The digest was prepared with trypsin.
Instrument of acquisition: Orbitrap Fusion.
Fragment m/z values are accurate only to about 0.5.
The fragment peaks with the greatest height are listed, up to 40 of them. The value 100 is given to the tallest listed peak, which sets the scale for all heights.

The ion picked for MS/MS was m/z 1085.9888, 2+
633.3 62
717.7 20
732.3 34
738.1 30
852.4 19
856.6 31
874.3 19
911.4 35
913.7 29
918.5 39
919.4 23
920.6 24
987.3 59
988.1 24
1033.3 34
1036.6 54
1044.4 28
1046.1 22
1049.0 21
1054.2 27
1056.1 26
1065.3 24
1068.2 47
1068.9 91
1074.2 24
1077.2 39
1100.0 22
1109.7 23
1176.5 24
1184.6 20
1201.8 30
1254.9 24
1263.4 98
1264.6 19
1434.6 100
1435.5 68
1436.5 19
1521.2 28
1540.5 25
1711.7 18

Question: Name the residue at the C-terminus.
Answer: R, arginine.

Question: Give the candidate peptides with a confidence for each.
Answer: VVFNGNNYSEEWVEEAER
Confidence in the match: 0.99

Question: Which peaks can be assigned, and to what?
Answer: y10 (1263.4), y5 (633.3), y16(2+) (987.3), y17(2+) (1036.6), parent-H2O(2+) (1077.2), y7 (918.5), y6 (732.3), y14(2+) (856.6), y15(2+) (913.7), y12 (1540.5), y9 (1176.5), y7+i (919.4), y14 (1711.7)

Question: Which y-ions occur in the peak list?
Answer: y5, y6, y7, y9, y10, y12, y14, y15, y16 and y17.

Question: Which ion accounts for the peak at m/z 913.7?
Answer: The ion at m/z 913.7 is y15(2+), corresponding to the last 15 residues (NGNNYSEEWVEEAER), charge 2+.

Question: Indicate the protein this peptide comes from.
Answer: Glutamine synthetase III (B2M23_05635, A0AAC9W2J9), residues 513 to 530; the same sequence is also encoded elsewhere (other genes: 1).